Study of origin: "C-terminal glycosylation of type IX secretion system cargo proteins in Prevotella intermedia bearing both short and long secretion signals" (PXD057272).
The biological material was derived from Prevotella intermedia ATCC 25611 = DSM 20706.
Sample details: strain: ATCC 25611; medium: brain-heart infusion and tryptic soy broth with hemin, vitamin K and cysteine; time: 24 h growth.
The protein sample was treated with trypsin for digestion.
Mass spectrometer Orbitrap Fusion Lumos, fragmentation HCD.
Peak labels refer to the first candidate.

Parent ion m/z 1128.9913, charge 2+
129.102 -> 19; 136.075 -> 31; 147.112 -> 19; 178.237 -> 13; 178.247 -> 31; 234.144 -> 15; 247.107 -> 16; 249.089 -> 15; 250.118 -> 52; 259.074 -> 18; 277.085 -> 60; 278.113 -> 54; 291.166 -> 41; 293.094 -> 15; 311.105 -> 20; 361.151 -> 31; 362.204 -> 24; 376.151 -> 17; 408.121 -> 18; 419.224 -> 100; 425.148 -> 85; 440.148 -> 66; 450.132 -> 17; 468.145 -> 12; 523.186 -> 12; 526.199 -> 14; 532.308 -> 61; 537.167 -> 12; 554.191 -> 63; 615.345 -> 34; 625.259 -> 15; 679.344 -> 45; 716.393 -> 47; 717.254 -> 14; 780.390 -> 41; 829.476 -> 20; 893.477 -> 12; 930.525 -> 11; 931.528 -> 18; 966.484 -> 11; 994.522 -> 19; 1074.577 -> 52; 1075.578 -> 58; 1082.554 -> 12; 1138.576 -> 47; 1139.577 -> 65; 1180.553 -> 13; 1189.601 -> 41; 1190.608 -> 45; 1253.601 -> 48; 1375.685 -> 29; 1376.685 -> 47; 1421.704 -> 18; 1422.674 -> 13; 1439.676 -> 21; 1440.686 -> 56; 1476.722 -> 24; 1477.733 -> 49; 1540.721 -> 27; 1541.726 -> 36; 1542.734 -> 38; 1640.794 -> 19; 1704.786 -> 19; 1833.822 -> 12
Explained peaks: 147.112 [y1 +K]; 234.144 [y2 +S]; 291.166 [y3 +G]; 362.204 [y4 +A]; 419.224 [y5 +G]; 532.308 [y6 +L]; 679.344 [y7 +M(ox)]; 780.390 [y8 +T]; 893.477 [y9 +L]; 994.522 [y10 +T]; 1138.576 [y12 +GS]; 1253.601 [y13 +D]; 1439.676 [y14 +W]; 1540.721 [y15 +T]; 278.113 [b2 +NY]; 425.148 [b3 +M(ox)]; 554.191 [b4 +E]; 717.254 [b5 +Y]; 129.102 [y1-H2O]; 615.345 [y7-CH4SO]; 716.393 [y8-CH4SO]; 829.476 [y9-CH4SO]; 930.525 [y10-CH4SO]; 1074.577 [y12-CH4SO]; 1189.601 [y13-CH4SO]; 1375.685 [y14-CH4SO]; 1476.722 [y15-CH4SO]; 361.151 [b3-CH4SO]; 408.121 [b3-NH3]; 537.167 [b4-NH3]; 250.118 [a2]; 526.199 [a4]; 249.089 [internal-TM(ox)]; 259.074 [internal-M(ox)E-H2O]; 277.085 [internal-M(ox)E]; 311.105 [internal-YM(ox)]; 440.148 [internal-YM(ox)E]; 136.075 [Imm-Y]; 1075.578 [y12-CH4SO 13C]; 1139.577 [y12 13C]; 1190.608 [y13-CH4SO 13C]; 1376.685 [y14-CH4SO 13C]; 1541.726 [y15 13C]; 1542.734 [y15 13C2]
Likeliest peptide: NYM(ox)EYTWDGSTLTM(ox)LGAGSK (confidence 0.99)
Modifications: oxidation on M3 and oxidation on M14
Chemical formula: C97H145N23O35S2
Monoisotopic mass: 2255.9715 Da
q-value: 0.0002
Measured neutral mass: 2255.968 Da